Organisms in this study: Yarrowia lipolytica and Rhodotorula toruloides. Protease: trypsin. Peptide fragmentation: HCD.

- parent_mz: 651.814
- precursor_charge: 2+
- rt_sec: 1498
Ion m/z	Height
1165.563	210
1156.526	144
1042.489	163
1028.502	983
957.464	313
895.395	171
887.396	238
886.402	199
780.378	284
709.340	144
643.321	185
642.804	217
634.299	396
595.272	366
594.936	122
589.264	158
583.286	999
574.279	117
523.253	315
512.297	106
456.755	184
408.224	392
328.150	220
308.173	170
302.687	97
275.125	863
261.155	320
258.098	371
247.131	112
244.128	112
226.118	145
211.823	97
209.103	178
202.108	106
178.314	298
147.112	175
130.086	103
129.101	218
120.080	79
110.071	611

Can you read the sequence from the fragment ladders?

Precursor m/z = 651.814, charge = 2+, neutral mass = 1301.613 Da.

y series, C-terminal residue first, counted from water plus a proton (19.018):
y1 147.112: +128.094 = K
y2 261.155: +114.043 = N
y3 408.224: +147.069 = F
y4 523.253: +115.029 = maybe D
y(n) 957.464: +434.211 = an unassigned stretch
y(n) 1028.502: +71.038 = A
y(n) 1165.563: +137.061 = H
From the end of the y ladder to the whole peptide (MH+): 137.06 = H

In the b series, reading runs from the N-terminus and begins at a proton (1.007):
b2 275.125: +274.118 = maybe H + H
b(n) 709.340: +434.215 = an unassigned stretch
b(n) 780.378: +71.038 = A
b(n) 895.395: +115.017 = maybe D
b(n) 1156.526: +261.131 = possibly F + N (order not shown)
Delta (MH+ - H2O - last b): 128.08 = K

b 709.340 plus y 957.464 differs from the neutral mass plus two protons by 363.18 = an unassigned stretch

Reading, N- to C-terminus: HHA{363.18}A{115.017}FNK (unresolved stretches are given as masses).

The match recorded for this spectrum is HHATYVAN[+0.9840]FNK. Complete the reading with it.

The gap of 363.18 is TYV, calculated 363.179.
The gap of 115.017 is N[+0.9840], calculated 115.027.
The peptide's calculated mass is 1301.615 Da.

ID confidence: 99%
Peak labels: 110.07 imm H | 120.08 imm F | 129.10 y1-H2O | 130.09 y1-NH3 | 147.11 y1 | 209.10 internal-HA | 244.13 y2-NH3 | 247.13 a2 | 261.16 y2 | 275.13 b2 | 328.15 b3-H2O | 408.22 y3 | 523.25 y4 | 574.28 y10-H2O^2 | 583.29 y10^2 | 642.80 precursor-H2O^2 | 709.34 b6 | 780.38 b7 | 895.40 b8 | 957.46 y8 | 1028.50 y9 | 1156.53 b10 | 1165.56 y10